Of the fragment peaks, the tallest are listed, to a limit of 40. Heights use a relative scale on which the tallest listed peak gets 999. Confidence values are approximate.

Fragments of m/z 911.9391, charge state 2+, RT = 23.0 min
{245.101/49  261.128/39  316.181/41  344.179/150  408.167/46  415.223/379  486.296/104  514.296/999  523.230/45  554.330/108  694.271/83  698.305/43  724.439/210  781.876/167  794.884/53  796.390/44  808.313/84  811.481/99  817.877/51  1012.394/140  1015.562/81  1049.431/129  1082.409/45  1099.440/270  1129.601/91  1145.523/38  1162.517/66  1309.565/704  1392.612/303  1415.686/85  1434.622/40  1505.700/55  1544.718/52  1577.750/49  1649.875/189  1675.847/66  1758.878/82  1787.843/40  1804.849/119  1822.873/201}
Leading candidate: AVPFVPISGFNGDNM(ox)LE
Est. probability: 0.90
Modified residues: oxidation on M15 | Chemical formula: C82H123N19O26S | Calculated mass: 1821.8607 Da | Precursor mass error: +1.6 ppm | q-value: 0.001 | Termini: one end was not made by the enzyme | Residues the ladder does not order: A1-V5, P6-I7, G9-F10, G12-N14, M15-L16
Peak annotations: 261.128 [M(ox)L internal], 344.179 [y3-CH4SO], 514.296 [b5], 554.330 [PFVPI internal], 694.271 [y6], 724.439 [b7], 808.313 [y7], 811.481 [b8], 1012.394 [y9], 1015.562 [b10], 1082.409 [y10-NH3], 1099.440 [y10], 1129.601 [b11], 1309.565 [y12], 1415.686 [b14], 1544.718 [b15-H2O], 1675.847 [b16], 1822.873 [prec]

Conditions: The sample was sourced from Caenorhabditis elegans. Protein cleavage by Glu-C.